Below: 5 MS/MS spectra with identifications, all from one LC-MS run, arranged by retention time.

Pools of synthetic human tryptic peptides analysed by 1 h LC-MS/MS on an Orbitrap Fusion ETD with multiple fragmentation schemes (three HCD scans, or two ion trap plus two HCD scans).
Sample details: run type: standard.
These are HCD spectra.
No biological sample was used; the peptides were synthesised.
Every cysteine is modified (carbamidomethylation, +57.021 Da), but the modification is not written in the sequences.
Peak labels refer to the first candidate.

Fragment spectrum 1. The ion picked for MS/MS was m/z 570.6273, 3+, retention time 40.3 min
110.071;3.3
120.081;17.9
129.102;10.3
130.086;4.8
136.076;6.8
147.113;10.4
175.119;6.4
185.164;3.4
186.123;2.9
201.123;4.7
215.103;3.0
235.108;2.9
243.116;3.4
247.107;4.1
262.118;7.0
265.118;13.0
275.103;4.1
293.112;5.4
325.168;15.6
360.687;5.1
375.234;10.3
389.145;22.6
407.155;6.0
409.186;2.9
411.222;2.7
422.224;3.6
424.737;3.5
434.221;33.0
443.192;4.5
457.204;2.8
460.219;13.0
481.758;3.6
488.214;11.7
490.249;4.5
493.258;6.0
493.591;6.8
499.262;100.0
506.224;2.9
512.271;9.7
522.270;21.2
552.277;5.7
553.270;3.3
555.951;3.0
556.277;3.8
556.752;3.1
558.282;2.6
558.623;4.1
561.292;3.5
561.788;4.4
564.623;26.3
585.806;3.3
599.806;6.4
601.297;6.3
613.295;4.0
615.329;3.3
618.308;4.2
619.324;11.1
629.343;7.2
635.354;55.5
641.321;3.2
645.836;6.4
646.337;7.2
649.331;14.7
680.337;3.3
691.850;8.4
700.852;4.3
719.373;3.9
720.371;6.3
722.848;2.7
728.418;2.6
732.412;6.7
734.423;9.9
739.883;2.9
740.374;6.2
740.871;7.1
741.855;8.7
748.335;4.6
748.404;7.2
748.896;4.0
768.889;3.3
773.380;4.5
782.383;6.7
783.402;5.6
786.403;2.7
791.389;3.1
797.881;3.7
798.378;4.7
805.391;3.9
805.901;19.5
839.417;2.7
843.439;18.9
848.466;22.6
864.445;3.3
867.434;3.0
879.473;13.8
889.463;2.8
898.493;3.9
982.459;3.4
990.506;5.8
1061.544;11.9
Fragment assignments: 499.262 [y12^3+] | 434.221 [y7^2+] | 564.623 [p-18^3+] | 522.270 [b9-18^2+] | 805.901 [y13^2+] | 843.439 [b7] | 120.081 [immonium F] | 325.168 [y5^2+] | 649.331 [y5] | 1061.544 [b9] | 147.113 [y1] | 129.102 [y1-18] | 512.271 [y4] | 691.850 [y11^2+] | 136.076 [immonium Y] | 782.383 [b13^2+] | 599.806 [b10^2+] | 720.371 [y6] | 990.506 [b8] | 360.687 [y6^2+] | 130.086 [y1-17] | 773.380 [b13-18^2+] | 700.852 [b12^2+] | 422.224 [b7^2+] | 982.459 [y8] | 110.071 [immonium H] | 615.329 [b5] | 641.321 [b11-18^2+] | 867.434 [y7] | 215.103 [b2] | 739.883 [y12-17^2+] | 411.222 [y3] | 728.418 [b6]
Likeliest peptide: VDIRMIDFAHTTYK 99%
Mass error: -0.4 ppm; Cleavages seen: 12 of 13; Residues whose order the peaks leave open: R4-M5

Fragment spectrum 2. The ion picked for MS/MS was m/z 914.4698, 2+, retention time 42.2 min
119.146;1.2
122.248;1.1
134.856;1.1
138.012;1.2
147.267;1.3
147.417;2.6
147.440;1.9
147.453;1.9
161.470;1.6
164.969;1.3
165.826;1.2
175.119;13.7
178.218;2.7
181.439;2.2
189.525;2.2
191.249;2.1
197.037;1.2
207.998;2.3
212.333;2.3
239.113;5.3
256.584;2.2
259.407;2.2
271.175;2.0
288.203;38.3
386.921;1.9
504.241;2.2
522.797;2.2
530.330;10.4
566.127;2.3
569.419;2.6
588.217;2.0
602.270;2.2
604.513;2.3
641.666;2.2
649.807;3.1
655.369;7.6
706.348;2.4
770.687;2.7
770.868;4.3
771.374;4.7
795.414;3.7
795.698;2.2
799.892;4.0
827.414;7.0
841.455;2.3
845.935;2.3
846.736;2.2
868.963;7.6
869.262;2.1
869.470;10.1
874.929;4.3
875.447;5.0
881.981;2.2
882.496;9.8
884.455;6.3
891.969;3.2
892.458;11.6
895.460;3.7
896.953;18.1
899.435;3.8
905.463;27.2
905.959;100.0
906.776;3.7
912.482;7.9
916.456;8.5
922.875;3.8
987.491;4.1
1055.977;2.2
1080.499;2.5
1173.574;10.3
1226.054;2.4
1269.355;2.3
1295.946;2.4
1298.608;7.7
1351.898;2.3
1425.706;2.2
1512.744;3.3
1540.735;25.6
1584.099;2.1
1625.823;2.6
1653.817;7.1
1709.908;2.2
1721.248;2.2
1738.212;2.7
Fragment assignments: 905.959 [p-17^2+] | 288.203 [y2] | 905.463 [p-18^2+] | 1540.735 [b12] | 175.119 [y1] | 530.330 [y4] | 1173.574 [y9] | 916.456 [y7] | 912.482 [b7] | 1298.608 [b10] | 655.369 [b5] | 1653.817 [b13] | 827.414 [b13^2+] | 239.113 [b2] | 771.374 [b12^2+ M+1] | 770.868 [b12^2+] | 987.491 [y8] | 899.435 [y7-17] | 895.460 [b7-17] | 795.414 [y12^2+] | 1512.744 [a12] | 649.807 [b10^2+] | 1625.823 [a13] | 706.348 [b11^2+] | 845.935 [y13^2+] | 271.175 [y2-17]
Likeliest peptide: HTFLRWAPCEIELR 99%
Mass error: +0.0 ppm; Cleavages seen: 9 of 13; Residues whose order the peaks leave open: F3-R5, P8-E10

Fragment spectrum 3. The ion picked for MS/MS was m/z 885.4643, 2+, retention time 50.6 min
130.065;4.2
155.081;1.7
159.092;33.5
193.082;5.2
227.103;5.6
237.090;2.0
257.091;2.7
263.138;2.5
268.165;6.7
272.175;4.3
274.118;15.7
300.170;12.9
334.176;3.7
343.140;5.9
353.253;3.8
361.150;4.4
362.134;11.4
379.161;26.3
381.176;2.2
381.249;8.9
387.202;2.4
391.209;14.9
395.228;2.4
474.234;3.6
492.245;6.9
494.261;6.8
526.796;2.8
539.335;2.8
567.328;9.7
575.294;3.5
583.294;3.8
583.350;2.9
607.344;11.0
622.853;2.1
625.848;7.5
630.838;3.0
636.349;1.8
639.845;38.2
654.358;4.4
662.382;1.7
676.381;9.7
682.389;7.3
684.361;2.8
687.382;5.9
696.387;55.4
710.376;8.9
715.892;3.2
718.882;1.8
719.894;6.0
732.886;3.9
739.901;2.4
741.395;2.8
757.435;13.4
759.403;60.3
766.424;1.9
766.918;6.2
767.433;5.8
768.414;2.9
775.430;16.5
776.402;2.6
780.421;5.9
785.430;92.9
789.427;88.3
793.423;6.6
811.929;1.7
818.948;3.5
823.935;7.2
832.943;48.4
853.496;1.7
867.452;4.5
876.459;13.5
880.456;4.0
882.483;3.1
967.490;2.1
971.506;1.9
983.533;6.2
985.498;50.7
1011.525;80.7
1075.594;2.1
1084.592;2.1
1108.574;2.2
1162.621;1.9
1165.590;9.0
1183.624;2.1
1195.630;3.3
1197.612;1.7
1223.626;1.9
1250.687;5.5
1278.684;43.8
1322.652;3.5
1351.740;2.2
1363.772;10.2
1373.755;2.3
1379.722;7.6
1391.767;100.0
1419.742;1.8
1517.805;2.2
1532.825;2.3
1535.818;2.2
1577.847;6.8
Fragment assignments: 1391.767 [b13] | 785.430 [b7] | 789.427 [b14^2+] | 1011.525 [b9] | 759.403 [y7] | 696.387 [b13^2+] | 985.498 [y9] | 832.943 [b15^2+] | 1278.684 [b12] | 639.845 [b12^2+] | 159.092 [immonium W] | 379.161 [y3] | 274.118 [internal WS] | 391.209 [b3] | 876.459 [p-18^2+] | 757.435 [a7] | 300.170 [internal LW] | 607.344 [internal PEPGLL] | 1363.772 [a13] | 567.328 [internal PGLLW] | 1165.590 [b11] | 381.249 [internal PGLL] | 1379.722 [y13] | 823.935 [b15-18^2+] | 492.245 [y4] | 494.261 [internal PEPGL] | 1577.847 [b14] | 268.165 [internal PGL] | 983.533 [a9] | 687.382 [b13-18^2+] | 780.421 [b14-18^2+] | 227.103 [internal PE] | 1250.687 [a12] | 193.082 [y2] | 361.150 [y3-18] | 654.358 [internal PGLLWS] | 272.175 [internal LW-28] | 474.234 [y4-18] | 575.294 [b5] | 1195.630 [y11] | 882.483 [b8] | 630.838 [b12-18^2+] | 768.414 [y14^2+] | 741.395 [y7-18] | 395.228 [internal PSPI] | 387.202 [internal LWS] | 1373.755 [b13-18] | 381.176 [internal PEPG] | 1535.818 [y14] | 1108.574 [b10] | 1517.805 [y14-18] | 967.490 [y9-18] | 811.929 [y15^2+] | 155.081 [internal PG]
Likeliest peptide: FSRPSPIPEPGLLWSS 99%
Mass error: -0.4 ppm; Cleavages seen: 13 of 15; Residues whose order the peaks leave open: P4-S5, P6-I7

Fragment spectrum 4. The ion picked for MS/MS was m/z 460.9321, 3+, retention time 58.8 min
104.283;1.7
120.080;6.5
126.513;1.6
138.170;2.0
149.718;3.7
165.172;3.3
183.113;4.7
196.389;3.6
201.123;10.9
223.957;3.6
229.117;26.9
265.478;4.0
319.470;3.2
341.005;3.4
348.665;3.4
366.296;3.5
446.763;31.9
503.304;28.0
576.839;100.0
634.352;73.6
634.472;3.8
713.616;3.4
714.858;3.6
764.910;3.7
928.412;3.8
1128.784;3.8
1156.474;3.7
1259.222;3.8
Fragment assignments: 576.839 [y9^2+] | 634.352 [y10^2+] | 446.763 [y7^2+] | 503.304 [y8^2+] | 229.117 [b2] | 201.123 [a2] | 120.080 [immonium F]
Likeliest peptide: LDFILMGLFRR 90%
Mass error: -0.2 ppm; Cleavages seen: 4 of 10; Residues whose order the peaks leave open: L5-R11

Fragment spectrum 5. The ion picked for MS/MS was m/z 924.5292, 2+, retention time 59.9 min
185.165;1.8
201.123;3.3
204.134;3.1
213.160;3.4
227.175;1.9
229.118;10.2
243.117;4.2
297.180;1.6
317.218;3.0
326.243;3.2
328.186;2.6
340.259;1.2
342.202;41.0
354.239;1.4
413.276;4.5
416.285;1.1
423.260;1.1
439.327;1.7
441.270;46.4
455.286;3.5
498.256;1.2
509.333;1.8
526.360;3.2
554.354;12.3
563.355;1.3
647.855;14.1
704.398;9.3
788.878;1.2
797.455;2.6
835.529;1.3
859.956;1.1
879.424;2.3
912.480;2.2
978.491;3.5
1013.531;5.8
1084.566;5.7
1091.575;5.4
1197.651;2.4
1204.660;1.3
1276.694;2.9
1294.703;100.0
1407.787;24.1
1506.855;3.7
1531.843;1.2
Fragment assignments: 1294.703 [y12] | 441.270 [b4] | 342.202 [b3] | 1407.787 [y13] | 647.855 [y12^2+] | 554.354 [b5] | 229.118 [b2] | 704.398 [y13^2+] | 1013.531 [y9] | 1084.566 [y10] | 413.276 [a4] | 1506.855 [y14] | 213.160 [internal LV] | 201.123 [a2] | 326.243 [internal ILV] | 526.360 [a5] | 204.134 [y2] | 317.218 [y3] | 1276.694 [y12-18] | 797.455 [y7] | 1197.651 [y11] | 912.480 [y8] | 227.175 [internal IL] | 185.165 [internal LV-28] | 439.327 [internal ILVL] | 835.529 [b8] | 563.355 [y5] | 1531.843 [b14] | 498.256 [internal PLATD] | 423.260 [b4-18] | 416.285 [y4]
Likeliest peptide: DILVLPLATDSFFVIGK 99%
Mass error: -0.3 ppm; Cleavages seen: 13 of 16; Residues whose order the peaks leave open: D1-I2, S11-F12, G16-K17